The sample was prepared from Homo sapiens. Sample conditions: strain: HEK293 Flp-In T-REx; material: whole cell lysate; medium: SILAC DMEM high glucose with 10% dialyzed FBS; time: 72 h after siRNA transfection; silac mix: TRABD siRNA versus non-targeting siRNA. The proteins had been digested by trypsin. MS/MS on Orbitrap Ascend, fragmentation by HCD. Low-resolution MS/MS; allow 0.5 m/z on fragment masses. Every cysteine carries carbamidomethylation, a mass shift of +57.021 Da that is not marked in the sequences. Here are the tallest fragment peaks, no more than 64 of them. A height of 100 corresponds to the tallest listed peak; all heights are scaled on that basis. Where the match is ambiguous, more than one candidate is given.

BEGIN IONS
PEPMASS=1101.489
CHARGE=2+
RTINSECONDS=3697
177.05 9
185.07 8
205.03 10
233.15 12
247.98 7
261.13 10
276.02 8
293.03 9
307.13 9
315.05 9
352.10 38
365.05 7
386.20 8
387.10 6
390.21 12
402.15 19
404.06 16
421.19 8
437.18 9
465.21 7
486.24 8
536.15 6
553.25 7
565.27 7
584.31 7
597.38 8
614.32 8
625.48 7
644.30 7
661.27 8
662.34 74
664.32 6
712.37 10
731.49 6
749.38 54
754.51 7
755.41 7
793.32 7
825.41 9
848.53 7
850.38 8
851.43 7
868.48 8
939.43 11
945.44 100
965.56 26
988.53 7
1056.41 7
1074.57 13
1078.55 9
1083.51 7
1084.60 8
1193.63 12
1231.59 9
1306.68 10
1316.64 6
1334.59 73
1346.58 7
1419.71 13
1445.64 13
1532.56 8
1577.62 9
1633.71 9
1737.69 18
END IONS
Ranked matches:
* GFFICDQPYEPVSPYSCK[+8.0142], 99%
Mods: a heavy SILAC label on K18 | Monoisotopic mass: 2200.9689 Da | Matched intensity: 63% | From protein: Bifunctional glutamate/proline--tRNA ligase (EPRS1, P07814) | Precursor neutral mass: 2200.963 Da | Order not fixed by the main ion series: G1-F2, D6-Q7, C17-K18
Ions assigned:
177.05 a2
205.03 b2
315.05 y2
352.10 b3
402.15 y3
437.18 a4
465.21 b4
565.27 y4
597.38 a5
644.30 y5-H2O
662.34 y5
712.37 a6
749.38 y6
848.53 y7
850.38 b7-H2O
868.48 b7
945.44 y8
965.56 b8
1056.41 y9-H2O
1074.57 y9
1316.64 y11-H2O
1334.59 y11
1445.64 y12-NH3
1577.62 y13
1737.69 y14